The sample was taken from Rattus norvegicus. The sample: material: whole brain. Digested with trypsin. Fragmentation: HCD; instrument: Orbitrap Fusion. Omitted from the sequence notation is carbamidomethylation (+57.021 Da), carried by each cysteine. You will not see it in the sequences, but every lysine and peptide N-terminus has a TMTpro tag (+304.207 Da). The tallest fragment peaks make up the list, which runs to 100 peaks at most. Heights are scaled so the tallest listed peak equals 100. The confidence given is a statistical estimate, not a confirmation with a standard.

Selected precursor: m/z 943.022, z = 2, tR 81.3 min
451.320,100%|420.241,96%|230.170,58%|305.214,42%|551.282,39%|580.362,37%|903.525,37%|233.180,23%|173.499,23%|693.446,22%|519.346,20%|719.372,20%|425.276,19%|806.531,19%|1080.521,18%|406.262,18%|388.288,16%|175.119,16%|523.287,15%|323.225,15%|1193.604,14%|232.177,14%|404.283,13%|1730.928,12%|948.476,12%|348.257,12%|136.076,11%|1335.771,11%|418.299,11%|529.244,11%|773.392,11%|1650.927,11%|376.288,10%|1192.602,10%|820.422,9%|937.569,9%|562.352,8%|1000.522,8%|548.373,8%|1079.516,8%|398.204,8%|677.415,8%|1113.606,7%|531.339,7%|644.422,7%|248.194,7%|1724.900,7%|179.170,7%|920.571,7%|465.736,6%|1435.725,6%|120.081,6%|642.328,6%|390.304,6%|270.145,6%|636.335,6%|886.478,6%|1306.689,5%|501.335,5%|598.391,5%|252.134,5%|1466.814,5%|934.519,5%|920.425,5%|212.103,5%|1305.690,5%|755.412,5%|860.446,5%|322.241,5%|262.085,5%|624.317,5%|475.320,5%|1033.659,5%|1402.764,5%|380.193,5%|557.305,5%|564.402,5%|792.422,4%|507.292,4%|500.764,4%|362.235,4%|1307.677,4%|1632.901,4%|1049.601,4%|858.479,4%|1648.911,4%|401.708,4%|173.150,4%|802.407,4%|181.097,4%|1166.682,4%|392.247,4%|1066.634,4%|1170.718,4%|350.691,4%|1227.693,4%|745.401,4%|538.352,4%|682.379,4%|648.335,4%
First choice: DMPATQMLLEK
Probability correct: 99%
Other contenders: none found
Modified residues: only the fixed ones; Intensity explained: 46%; Cleavages seen: 10 of 10; Taxon: Rattus norvegicus; Neutral mass: 1884.029 Da; Order not shown by the fragments: none
Fragment annotation: 252.134 [int(PAT-H2O)] | 270.145 [int(PAT)] | 305.214 [whole tag] | 392.247 [a1] | 398.204 [int(PATQ)] | 420.241 [b1] | 451.320 [y1] | 523.287 [a2] | 529.244 [int(PATQM)] | 551.282 [b2] | 562.352 [y2-H2O] | 580.362 [y2] | 642.328 [int(PATQML)] | 648.335 [b3] | 693.446 [y3] | 719.372 [b4] | 792.422 [a5] | 802.407 [b5-H2O] | 806.531 [y4] | 820.422 [b5] | 934.519 [prec-NH3++] | 937.569 [y5] | 948.476 [b6] | 1079.516 [b7] | 1166.682 [y7] | 1192.602 [b8] | 1193.604 [b8 iso1] | 1305.690 [b9] | 1306.689 [b9 iso1]